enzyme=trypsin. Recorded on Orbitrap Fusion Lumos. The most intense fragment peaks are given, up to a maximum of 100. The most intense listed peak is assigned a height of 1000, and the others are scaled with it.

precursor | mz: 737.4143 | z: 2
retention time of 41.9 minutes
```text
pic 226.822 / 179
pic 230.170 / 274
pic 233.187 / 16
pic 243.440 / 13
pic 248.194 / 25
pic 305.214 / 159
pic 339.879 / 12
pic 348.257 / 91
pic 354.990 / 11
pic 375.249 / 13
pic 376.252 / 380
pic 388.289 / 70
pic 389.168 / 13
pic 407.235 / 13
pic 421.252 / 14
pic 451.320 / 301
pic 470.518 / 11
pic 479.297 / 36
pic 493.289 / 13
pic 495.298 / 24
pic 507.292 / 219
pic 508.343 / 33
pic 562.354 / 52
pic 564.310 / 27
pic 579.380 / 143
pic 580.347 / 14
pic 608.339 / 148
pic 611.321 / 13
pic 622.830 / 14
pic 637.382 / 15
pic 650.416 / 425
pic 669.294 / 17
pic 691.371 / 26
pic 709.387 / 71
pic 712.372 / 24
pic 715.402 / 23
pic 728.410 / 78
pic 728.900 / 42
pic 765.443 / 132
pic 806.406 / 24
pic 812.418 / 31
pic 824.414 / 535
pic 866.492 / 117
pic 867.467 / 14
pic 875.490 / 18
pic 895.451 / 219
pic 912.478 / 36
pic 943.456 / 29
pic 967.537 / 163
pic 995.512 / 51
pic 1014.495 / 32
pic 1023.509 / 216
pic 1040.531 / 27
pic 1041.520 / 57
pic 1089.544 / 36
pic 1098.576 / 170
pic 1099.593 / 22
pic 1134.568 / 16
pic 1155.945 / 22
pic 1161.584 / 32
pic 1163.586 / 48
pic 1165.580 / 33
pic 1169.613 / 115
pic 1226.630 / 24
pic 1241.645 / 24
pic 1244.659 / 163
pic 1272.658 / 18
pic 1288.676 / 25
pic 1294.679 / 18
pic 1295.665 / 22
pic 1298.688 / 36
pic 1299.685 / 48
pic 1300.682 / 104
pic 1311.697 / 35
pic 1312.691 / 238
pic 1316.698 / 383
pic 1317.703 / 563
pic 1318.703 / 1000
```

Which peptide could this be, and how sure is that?
[+304.2071]-AMTTDAQK[+304.2071] 0.99

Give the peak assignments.
824.414 b5; 650.416 y3; 376.252 b1; 451.320 y1; 507.292 b2; 895.451 b6; 1023.509 b7; 1098.576 y7; 967.537 y6; 305.214 cleaved tag; 608.339 b3; 579.380 y2; 765.443 y4; 866.492 y5; 348.257 a1; 728.410 p-H2O^2; 709.387 b4; 562.354 y2-NH3; 995.512 a7; 728.900 p-NH3^2; 479.297 a2; 691.371 b4-H2O; 806.406 b5-H2O; 580.347 a3; 389.168 int(TTDA)

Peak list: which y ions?
y1, y2, y3, y4, y5, y6 and y7.

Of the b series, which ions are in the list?
b1, b2, b3, b4, b5, b6 and b7.

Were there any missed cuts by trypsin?
Missed sites: 0.